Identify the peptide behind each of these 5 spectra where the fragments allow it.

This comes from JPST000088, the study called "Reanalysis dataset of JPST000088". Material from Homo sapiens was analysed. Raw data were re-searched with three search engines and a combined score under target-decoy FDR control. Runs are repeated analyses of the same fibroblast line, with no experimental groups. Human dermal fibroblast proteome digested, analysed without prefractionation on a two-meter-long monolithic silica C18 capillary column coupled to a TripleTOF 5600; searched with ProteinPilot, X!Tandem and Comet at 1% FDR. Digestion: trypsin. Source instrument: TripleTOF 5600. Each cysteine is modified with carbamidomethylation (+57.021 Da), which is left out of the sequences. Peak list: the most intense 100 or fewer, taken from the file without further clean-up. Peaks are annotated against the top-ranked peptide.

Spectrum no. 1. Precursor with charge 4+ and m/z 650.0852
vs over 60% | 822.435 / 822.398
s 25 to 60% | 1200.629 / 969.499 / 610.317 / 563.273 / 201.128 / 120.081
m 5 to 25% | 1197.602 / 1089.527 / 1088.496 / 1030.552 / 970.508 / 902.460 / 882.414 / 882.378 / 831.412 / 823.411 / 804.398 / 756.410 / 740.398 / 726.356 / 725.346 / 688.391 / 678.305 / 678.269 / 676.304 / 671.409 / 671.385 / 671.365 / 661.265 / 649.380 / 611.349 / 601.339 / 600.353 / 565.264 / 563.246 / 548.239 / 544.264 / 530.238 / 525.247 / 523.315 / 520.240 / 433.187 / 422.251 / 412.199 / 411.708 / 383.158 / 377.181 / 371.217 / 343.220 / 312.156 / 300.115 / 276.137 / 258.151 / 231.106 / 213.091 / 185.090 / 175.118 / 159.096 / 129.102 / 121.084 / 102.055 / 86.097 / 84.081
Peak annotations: 610.32 (y5), 725.35 (y6 +D), 822.40 (y7 +P), 411.71 (y7^2+), 1197.60 (y10 +EVF), 671.37 (b7), 831.41 (b8 +C), 544.26 (b11^2+ +AQG), 129.10 (y1-18), 804.40 (y7-18), 377.18 (internal-TFQ), 548.24 (internal-PDSTF), 84.08 (imm(K-17)), 86.10 (imm(L/I)), 102.06 (imm(E)), 120.08 (imm(F)), 726.36 (y6 iso1)
Proposed sequence: KLTAGEACAQGLVTEVFPDSTFQK (0.90)
Molecular formula: C114H181N29O38S; Calculated mass: 2596.2843 Da; Share of listed intensity explained: 32%

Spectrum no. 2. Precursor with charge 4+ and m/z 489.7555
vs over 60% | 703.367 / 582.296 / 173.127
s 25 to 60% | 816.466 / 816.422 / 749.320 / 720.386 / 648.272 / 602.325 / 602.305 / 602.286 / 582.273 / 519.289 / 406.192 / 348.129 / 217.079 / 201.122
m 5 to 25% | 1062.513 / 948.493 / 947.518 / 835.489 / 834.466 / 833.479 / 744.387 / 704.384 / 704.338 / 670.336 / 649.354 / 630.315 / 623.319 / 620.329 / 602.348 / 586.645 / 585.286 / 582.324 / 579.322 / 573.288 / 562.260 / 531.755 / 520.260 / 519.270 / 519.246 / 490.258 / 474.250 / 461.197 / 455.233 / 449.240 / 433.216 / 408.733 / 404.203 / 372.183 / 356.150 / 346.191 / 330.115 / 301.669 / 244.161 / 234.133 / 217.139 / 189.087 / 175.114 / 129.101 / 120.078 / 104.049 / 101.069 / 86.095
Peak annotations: 244.16 (y2 +PK), 404.20 (y3 +C), 648.27 (y5 +ED), 749.32 (y6 +T), 562.26 (y9^2+ +INF), 649.35 (b7), 720.39 (b8 +A), 833.48 (b9 +L), 703.37 (b8-17), 816.42 (b9-17), 408.73 (b9-17^2+), 86.10 (imm(L/I)), 120.08 (imm(F))
Proposed sequence: VQAHAAAALINFTEDCPK (0.90)
Molecular formula: C85H134N24O27S; Calculated mass: 1954.9571 Da; Share of listed intensity explained: 27%

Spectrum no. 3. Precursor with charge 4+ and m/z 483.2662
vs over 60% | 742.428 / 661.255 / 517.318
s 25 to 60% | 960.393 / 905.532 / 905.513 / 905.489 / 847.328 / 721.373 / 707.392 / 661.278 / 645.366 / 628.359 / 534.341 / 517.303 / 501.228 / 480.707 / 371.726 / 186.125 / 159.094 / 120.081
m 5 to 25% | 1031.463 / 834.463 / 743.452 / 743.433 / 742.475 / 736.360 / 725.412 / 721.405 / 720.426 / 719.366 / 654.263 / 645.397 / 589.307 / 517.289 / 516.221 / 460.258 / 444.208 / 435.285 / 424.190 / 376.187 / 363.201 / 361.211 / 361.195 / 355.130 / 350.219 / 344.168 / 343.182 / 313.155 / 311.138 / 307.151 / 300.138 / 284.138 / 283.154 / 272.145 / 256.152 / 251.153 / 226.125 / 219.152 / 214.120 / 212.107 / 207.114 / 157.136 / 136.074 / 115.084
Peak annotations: 517.30 (y5), 645.37 (y6 +Q), 742.43 (y7 +P), 534.34 (b5), 720.43 (b6 +W), 905.49 (b9 +AGG), 186.13 (y3-18^2+), 363.20 (y7-17^2+), 157.14 (a2), 350.22 (internal-LHV), 159.09 (imm(W)), 743.43 (y7 iso1)
Proposed sequence: ALLHVWAGGPWPQGATLR (0.90)
Molecular formula: C91H136N26O21; Calculated mass: 1929.0373 Da; Share of listed intensity explained: 23%

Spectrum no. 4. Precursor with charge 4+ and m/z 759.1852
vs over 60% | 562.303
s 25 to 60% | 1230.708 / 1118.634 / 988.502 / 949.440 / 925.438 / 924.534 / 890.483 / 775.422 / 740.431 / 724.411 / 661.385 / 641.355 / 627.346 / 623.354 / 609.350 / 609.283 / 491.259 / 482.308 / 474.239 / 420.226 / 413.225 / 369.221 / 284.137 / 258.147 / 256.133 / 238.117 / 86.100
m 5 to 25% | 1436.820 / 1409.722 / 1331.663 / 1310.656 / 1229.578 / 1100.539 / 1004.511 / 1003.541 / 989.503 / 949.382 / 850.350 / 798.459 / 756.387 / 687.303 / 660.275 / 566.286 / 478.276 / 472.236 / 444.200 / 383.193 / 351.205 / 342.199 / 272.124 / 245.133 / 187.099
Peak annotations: 420.23 (y4), 491.26 (y5 +A), 562.30 (y6 +A), 1004.51 (y10), 1230.71 (y12 +LL), 641.36 (b6), 740.43 (b7 +V), 474.24 (y5-17), 623.35 (b6-18), 256.13 (internal-PGT), 627.35 (internal-PDLTTV), 86.10 (imm(L/I))
Proposed sequence: LPDLTTVISVDAPLPGTLLLDEVVAAGSTR (0.60) or something else (0.40)

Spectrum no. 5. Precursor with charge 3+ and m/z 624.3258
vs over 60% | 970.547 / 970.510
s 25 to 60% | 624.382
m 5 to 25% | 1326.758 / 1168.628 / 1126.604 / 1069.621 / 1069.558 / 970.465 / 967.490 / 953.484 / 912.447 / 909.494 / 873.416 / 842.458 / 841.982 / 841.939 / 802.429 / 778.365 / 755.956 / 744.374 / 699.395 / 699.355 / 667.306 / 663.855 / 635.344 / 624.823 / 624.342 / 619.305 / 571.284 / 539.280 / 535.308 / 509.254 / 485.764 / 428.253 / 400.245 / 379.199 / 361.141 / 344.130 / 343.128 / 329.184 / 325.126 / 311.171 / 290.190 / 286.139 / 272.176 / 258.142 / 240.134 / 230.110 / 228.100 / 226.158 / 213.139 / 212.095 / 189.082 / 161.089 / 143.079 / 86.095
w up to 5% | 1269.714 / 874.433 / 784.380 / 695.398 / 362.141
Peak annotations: 272.18 (y2 +PR), 970.51 (y8), 1069.56 (y9 +V), 1168.63 (y10 +V), 635.34 (y11^2+ +T), 663.86 (y12^2+ +G), 841.94 (y16^2+), 361.14 (b4), 953.48 (y8-17), 228.10 (b3-18), 343.13 (b4-18), 784.38 (b9-18), 286.14 (internal-GDI), 329.18 (internal-AGTV), 86.10 (imm(L/I)), 362.14 (b4 iso1)
Proposed sequence: STGDIAGTVVPETNKEPR (0.90)
Molecular formula: C78H131N23O30; Calculated mass: 1869.9432 Da; Share of listed intensity explained: 33%